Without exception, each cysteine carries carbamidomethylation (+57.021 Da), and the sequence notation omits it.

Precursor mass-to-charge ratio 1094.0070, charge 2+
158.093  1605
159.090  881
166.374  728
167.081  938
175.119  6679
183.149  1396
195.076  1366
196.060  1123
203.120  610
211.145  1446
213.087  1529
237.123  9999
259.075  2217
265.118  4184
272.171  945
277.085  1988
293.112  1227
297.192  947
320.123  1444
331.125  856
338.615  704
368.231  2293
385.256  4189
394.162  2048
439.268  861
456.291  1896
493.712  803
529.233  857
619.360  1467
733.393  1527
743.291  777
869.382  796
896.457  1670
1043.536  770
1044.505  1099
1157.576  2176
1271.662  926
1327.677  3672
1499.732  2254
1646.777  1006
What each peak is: y1 +R (175.119); y3 +PI (385.256); y4 +A (456.291); y5 +Y (619.360); y6 +N (733.393); y7 +Y (896.457); y8 +F (1043.536); y9 +N (1157.576); y11 +GL (1327.677); y13 +GD (1499.732); y14 +F (1646.777); b2 +TY (265.118); b3 +E (394.162); y1-NH3 (158.093); y3-NH3 (368.231); y4-NH3 (439.268); a2 (237.123); PI-CO internal (183.149); PI internal (211.145); EM[+15.9949]-H2O internal (259.075); EM[+15.9949] internal (277.085); YE internal (293.112); FGD internal (320.123)
Matches:
- TYEM[+15.9949]FGDGLNFYNYAPIR | confident
Modifications: oxidation on M4 | Molecular formula: C101H139N23O30S | Calculated monoisotopic mass: 2185.9779 Da | Mass error: +9.9 ppm | Explained intensity: 79% | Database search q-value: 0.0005 | Precursor neutral mass: 2185.999 Da

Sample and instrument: Species: Chlamydomonas reinhardtii. Conditions of this sample: strain: M32; genotype: wild type; material: isolated cilia. Digestion enzyme: trypsin. How were the spectra acquired? On Q Exactive HF, using HCD.